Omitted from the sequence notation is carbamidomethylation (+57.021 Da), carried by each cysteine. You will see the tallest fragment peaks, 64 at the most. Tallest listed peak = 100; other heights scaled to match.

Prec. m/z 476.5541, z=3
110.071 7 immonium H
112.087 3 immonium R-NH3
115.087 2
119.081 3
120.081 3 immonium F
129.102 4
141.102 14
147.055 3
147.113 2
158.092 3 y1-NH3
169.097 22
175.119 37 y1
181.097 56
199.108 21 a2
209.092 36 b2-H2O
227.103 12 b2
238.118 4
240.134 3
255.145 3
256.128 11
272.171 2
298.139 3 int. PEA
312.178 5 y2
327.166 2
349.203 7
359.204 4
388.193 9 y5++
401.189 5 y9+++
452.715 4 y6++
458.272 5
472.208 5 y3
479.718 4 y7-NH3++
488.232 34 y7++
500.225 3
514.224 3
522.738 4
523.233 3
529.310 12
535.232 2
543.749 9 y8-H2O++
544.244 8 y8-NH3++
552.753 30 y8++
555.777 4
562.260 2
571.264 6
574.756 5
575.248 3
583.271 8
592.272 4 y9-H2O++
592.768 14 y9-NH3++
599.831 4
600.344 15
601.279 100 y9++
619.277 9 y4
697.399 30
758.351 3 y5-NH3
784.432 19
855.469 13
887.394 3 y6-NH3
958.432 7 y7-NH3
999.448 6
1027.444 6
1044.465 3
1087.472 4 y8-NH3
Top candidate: EPPEAERFCHR - very strong, 99%
Formula: C60H90N20O19S
Calculated mass: 1426.6412 Da
Precursor mass error: -0.5 ppm
Matched intensity: 56%
Observed mass: 1426.640 Da

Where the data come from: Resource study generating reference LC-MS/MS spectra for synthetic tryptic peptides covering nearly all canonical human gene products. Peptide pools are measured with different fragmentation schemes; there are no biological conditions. Dissociation method: HCD. Material: synthetic peptides.